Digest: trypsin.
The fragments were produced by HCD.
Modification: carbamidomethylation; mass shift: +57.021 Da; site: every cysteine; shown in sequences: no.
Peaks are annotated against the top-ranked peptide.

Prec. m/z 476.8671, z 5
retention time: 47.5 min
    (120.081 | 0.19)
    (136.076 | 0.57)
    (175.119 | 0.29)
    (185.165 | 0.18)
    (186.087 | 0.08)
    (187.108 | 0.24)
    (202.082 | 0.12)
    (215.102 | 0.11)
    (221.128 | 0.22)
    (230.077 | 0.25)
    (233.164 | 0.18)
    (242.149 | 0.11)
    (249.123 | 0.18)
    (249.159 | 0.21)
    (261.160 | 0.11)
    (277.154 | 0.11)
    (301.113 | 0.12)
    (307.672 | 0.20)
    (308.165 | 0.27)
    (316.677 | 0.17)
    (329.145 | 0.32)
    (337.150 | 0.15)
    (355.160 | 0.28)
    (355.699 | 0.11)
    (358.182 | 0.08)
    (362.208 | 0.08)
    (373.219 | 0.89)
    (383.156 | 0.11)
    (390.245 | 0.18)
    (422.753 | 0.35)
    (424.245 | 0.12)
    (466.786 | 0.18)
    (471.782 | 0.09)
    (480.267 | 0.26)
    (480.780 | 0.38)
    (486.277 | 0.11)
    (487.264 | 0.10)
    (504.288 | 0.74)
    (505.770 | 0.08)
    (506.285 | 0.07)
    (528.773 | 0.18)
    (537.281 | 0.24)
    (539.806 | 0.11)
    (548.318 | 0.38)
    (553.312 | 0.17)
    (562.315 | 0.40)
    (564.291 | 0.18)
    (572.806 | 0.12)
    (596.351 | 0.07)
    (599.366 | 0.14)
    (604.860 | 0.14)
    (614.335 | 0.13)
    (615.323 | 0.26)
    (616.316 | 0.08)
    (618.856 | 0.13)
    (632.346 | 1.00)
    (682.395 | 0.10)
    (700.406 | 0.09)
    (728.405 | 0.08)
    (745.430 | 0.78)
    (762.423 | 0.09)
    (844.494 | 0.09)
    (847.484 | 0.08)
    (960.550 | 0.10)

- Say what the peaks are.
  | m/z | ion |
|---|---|
| 175.119 | y_1 |
| 390.245 | y_3 |
| 504.288 | y_4 |
| 632.346 | y_5 |
| 316.677 | y_5++ |
| 745.430 | y_6 |
| 373.219 | y_6++ |
| 844.494 | y_7 |
| 422.753 | y_7++ |
| 480.267 | y_8++ |
| 572.806 | y_10++ |
| 202.082 | b_2 |
| 358.182 | b_3 |
| 486.277 | b_4 |
| 599.366 | b_5 |
| 700.406 | b_6 |
| 847.484 | b_7 |
| 424.245 | b_7++ |
| 480.780 | b_8++ |
| 562.315 | b_9++ |
| 618.856 | b_10++ |
| 487.264 | y_4-NH3 |
| 614.335 | y_5-H2O |
| 615.323 | y_5-NH3 |
| 307.672 | y_5-H2O++ |
| 308.165 | y_5-NH3++ |
| 728.405 | y_6-NH3 |
| 528.773 | y_9-NH3++ |
| 564.291 | y_10-NH3++ |
| 682.395 | b_6-H2O |
| 471.782 | b_8-H2O++ |
| 553.312 | b_9-H2O++ |
| 186.087 | int. AN |
| 187.108 | int. DV-CO |
| 215.102 | int. DV |
| 221.128 | int. TF-CO |
| 230.077 | int. ND |
| 233.164 | int. FL-CO |
| 242.149 | int. IQ |
| 249.123 | int. TF |
| 249.159 | int. LY-CO |
| 261.160 | int. FL |
| 277.154 | int. LY |
| 301.113 | int. AND |
| 329.145 | int. NDV |
| 362.208 | int. LTF |
| 120.081 | F immonium |
| 136.076 | Y immonium |

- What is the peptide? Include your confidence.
    SNRKLTFLYLANDVIQNSKR [very strong]

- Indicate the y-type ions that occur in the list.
  y1, y3, y4, y5, y6, y7, y8 and y10.

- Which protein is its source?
  Regulation of nuclear pre-mRNA domain-containing protein 1B (RPRD1B, Q9NQG5), residues 53 to 72.

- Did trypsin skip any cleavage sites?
  3; cleavage was missed after R3, K4 and K19.

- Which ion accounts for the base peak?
  m/z 632.346 is y_5: the last 5 residues (QNSKR), charge 1+.